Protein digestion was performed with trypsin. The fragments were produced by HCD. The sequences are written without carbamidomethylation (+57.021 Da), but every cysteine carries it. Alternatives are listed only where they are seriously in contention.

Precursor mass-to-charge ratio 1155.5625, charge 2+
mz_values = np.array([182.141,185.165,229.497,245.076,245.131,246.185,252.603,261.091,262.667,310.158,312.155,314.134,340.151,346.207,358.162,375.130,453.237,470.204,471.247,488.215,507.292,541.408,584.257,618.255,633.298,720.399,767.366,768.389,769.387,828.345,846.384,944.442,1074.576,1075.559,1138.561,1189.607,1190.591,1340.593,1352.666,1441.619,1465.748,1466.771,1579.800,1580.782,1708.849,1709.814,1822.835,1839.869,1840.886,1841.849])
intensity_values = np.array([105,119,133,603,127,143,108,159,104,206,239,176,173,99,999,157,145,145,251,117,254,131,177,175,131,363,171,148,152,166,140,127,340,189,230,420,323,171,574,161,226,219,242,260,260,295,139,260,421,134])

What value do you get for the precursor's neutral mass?
That works out to 2309.110 Da: (m/z − 1.00728) × 2.

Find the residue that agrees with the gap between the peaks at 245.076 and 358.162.
It works out to 113.086, which fits leucine or isoleucine (L/I) (residue mass 113.084).

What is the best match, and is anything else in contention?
{"EDIIMENLYDK(+226.08)NVNFVK": "strong, 90%"}

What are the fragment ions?
b(3): 358.16
b(2): 245.08
y(9): 1352.67
y(13) iso1: 1840.89
y(8): 1189.61
y(6): 720.40
y(7): 1074.58
y(12): 1708.85
y(13): 1839.87
y(4): 507.29
b(4): 471.25
y(11): 1579.80
y(10): 1465.75
b(3)-18: 340.15
b(7)-17: 828.35
internal-ME: 261.09
b(4)-18: 453.24
internal-DK(+226.08): 470.20
y(2): 246.19
y(13)-17: 1822.84
internal-IM: 245.13
internal-IMEN: 488.22

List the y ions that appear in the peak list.
y2, y4, y6, y7, y8, y9, y10, y11, y12 and y13.

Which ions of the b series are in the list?
b2, b3 and b4.